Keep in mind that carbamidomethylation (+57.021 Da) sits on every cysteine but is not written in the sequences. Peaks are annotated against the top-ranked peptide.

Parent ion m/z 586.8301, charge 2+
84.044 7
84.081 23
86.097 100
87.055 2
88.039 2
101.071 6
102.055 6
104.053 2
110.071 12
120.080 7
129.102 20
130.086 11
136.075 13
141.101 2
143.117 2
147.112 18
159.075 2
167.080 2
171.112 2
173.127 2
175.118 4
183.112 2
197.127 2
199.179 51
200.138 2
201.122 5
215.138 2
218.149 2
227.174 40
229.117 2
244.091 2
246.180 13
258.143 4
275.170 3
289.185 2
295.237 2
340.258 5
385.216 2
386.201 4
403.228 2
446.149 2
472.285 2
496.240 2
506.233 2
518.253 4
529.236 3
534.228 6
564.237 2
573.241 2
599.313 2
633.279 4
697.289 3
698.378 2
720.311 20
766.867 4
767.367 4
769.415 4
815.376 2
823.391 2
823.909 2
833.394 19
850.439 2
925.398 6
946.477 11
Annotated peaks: imm(Q-NH3) 84.044, imm(K-NH3) 84.081, imm(L/I) 86.097, imm(D) 88.039, imm(Q) 101.071, y1-H2O 129.102, y1-NH3 130.086, y1 147.112, LS-CO internal 173.127, LS-H2O internal 183.112, a2 199.179, LS internal 201.122, b2 227.174, DQ internal 244.091, y2-NH3 258.143, y2 275.170, b3 340.258, y3-H2O 385.216, y3-NH3 386.201, y3 403.228, SDDQ internal 446.149, y4 518.253, y5 633.279, y6 720.311, y7-H2O 815.376, y7 833.394, y8 946.477
Sequences that fit:
- LLILSDDQQK, 0.99
Modified residues: none; Molecular formula: C51H89N13O18; Mass error: +0.7 ppm; Intensity explained: 74%; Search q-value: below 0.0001; Neutral mass: 1171.646 Da

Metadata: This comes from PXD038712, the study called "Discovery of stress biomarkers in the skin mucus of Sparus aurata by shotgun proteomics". Sample origin: Sparus aurata. Conditions of this sample: material: skin mucus; treatment: hypoxia. Peptides were produced with trypsin as the protease. Source instrument: Q Exactive.